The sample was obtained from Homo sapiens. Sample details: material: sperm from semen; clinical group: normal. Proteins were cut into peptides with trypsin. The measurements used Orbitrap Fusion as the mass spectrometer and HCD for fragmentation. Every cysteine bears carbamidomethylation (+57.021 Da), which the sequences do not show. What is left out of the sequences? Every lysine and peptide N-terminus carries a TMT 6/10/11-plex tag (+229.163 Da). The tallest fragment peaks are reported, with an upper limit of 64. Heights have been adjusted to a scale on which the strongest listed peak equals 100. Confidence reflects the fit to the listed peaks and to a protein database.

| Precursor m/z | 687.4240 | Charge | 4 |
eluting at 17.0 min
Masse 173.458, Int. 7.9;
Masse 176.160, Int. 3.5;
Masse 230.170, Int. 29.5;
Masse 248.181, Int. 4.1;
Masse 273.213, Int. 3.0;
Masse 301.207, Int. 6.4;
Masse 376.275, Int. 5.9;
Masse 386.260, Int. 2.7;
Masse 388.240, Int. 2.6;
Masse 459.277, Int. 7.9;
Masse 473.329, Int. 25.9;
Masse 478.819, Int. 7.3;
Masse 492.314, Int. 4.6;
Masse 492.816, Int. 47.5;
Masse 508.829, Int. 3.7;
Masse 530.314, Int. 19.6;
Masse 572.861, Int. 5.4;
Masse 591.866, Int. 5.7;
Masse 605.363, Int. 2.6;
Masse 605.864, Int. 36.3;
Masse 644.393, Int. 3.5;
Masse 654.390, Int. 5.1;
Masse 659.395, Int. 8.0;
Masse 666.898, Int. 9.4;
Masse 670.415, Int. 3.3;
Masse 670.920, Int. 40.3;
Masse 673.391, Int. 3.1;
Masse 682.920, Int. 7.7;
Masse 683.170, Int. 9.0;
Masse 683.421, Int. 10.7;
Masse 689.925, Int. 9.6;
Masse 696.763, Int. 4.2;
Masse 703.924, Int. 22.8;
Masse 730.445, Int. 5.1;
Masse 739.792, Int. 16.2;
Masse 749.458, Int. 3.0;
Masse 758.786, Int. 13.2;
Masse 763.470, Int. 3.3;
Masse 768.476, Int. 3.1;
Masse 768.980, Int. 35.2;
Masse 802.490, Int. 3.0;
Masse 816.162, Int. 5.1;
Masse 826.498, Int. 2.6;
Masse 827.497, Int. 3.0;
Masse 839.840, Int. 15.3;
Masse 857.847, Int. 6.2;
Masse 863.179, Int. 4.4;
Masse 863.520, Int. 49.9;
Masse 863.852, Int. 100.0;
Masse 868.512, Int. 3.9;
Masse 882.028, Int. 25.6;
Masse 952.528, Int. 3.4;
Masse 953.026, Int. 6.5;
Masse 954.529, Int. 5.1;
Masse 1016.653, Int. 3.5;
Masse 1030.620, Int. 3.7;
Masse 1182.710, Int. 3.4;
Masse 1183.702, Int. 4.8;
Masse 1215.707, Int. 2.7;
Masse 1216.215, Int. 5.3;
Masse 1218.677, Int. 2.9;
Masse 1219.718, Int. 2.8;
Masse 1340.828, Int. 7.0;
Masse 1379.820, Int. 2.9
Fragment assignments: 230.170 [whole tag], 273.213 [a(1)], 301.207 [b(1)], 376.275 [y(1)], 388.240 [b(2)], 459.277 [b(3)], 473.329 [y(2)], 492.816 [b(6)++], 508.829 [y(5)++], 530.314 [b(4)], 572.861 [y(6)++], 605.864 [b(8)++], 654.390 [b(9)++], 659.395 [y(4)], 670.920 [y(8)++], 682.920 [precursor-H2O++++], 683.170 [precursor-NH3++++], 683.421 [precursor-NH3++++ iso1], 696.763 [b(14)+++], 703.924 [b(10)++], 739.792 [y(14)+++], 758.786 [b(16)+++], 763.470 [y(15)+++], 768.980 [y(10)++], 816.162 [y(17)+++], 868.512 [int PVQKGE], 882.028 [y(12)++], 1016.653 [y(5)], 1340.828 [y(8)]
Possible identities: {"ASAAPKPEPVPVQKGEPK": "very high"}
Formula: C114[13C]16H216N26[15N]4O33; Error: +3.8 ppm; Share of listed intensity explained: 58%; Cleavages seen: 13 of 17; Protein match: PDZ and LIM domain protein 5 (PDLIM5, Q96HC4); Taxon: Homo sapiens; Observed mass: 2745.667 Da; Order not fixed by the main ion series: P5-K6, P7-E8, P11-V12, G15-E16